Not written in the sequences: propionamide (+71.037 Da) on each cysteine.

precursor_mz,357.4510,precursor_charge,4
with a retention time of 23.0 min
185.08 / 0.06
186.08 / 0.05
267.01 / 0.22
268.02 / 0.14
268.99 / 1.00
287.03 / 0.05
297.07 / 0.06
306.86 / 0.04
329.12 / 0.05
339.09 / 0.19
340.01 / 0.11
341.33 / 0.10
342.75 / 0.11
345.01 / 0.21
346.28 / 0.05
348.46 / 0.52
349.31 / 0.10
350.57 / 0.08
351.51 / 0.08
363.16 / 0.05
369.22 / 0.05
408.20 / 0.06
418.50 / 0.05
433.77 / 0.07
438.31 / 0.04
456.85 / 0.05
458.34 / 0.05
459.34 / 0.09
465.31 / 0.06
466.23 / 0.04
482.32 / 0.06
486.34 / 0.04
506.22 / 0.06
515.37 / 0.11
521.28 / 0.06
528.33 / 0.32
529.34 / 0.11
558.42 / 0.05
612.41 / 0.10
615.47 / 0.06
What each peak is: none
Candidate peptides: no confident match
Measured neutral mass: 1425.775 Da

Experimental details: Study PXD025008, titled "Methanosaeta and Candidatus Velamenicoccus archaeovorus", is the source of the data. The sample: run type: fraction series; organism: Methanosaeta and Candidatus Velamenicoccus archaeovorus (enrichment culture); material: cells; medium: methanogenic medium with limonene as carbon source; fraction: gel slice 10. The proteins had been digested by trypsin. Fragmentation by CID; spectra measured on LTQ Orbitrap Velos. Fragment masses are of low resolution, good to about 0.5 m/z.